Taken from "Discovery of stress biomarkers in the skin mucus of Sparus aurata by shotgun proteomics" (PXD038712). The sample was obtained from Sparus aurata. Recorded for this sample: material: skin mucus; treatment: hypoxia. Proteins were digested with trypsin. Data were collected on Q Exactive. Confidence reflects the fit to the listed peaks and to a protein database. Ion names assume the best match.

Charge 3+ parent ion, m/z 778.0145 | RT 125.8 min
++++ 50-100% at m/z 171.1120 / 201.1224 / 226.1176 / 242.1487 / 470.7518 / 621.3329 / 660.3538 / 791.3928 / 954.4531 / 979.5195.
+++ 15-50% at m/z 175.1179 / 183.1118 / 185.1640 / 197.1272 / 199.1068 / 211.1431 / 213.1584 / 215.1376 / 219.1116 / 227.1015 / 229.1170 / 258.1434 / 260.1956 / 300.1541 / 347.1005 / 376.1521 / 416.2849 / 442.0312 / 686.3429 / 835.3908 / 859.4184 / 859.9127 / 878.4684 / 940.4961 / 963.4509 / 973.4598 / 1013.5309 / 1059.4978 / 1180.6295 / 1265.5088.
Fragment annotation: y2 +IK = 260.1956, y4 +GV = 416.2849, y6 +ED = 660.3538, y7 +M = 791.3928, y8 +Y = 954.4531, b2 +IV = 213.1584, b11 = 1265.5088, a2 = 185.1640, internal ADI = 300.1541, internal C[Carbamidomethyl]AD = 347.1005
Rank 1: IVNDDQSFC[Carbamidomethyl]ADIYMEDGVIK
Conf.: 90%
Formula: C100H154N24O36S2
Theoretical neutral mass: 2331.0399 Da
Share of listed intensity explained: 26%
Bonds covered: 7 of 19
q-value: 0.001
Neutral mass: 2331.022 Da